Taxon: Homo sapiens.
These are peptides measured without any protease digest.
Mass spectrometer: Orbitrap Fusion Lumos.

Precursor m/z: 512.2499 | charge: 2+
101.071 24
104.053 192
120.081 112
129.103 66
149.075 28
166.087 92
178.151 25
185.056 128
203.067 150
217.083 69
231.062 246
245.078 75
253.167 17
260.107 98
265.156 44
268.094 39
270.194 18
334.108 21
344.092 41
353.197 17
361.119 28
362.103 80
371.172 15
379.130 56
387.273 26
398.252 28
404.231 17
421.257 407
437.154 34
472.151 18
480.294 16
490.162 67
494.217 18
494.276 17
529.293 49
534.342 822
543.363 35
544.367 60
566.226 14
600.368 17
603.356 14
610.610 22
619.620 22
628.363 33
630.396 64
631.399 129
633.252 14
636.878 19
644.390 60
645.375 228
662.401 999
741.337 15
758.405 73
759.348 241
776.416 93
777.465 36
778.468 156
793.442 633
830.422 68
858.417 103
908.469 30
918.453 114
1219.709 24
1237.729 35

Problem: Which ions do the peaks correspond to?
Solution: 166.09 (y1 +F); 265.16 (y2 +V); 421.26 (y3 +R); 534.34 (y4 +I); 662.40 (y5 +Q); 793.44 (y6 +M); 908.47 (y7 +D); 231.06 (b2 +DD); 362.10 (b3 +M); 490.16 (b4 +Q); 759.35 (b6 +IR); 858.42 (b7 +V); 404.23 (y3-NH3); 645.38 (y5-NH3); 776.42 (y6-NH3); 344.09 (b3-H2O); 472.15 (b4-H2O); 741.34 (b6-H2O); 371.17 (b6-H2O^2); 203.07 (a2); 334.11 (a3); 830.42 (a7); 260.11 (int MQ); 270.19 (int IR); 398.25 (int QIR); 529.29 (int MQIR); 101.07 (immonium Q); 104.05 (immonium M); 120.08 (immonium F)

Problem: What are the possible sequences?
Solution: DDMQIRVF
Reliability: 99%
Further peaks fit a co-eluting peptide: DEFSGVLRV, 2+, precursor 511.27. Ions: 245.08 (b2); 387.27 (y3); 543.36 (y5); 630.40 (y6); 777.47 (y7)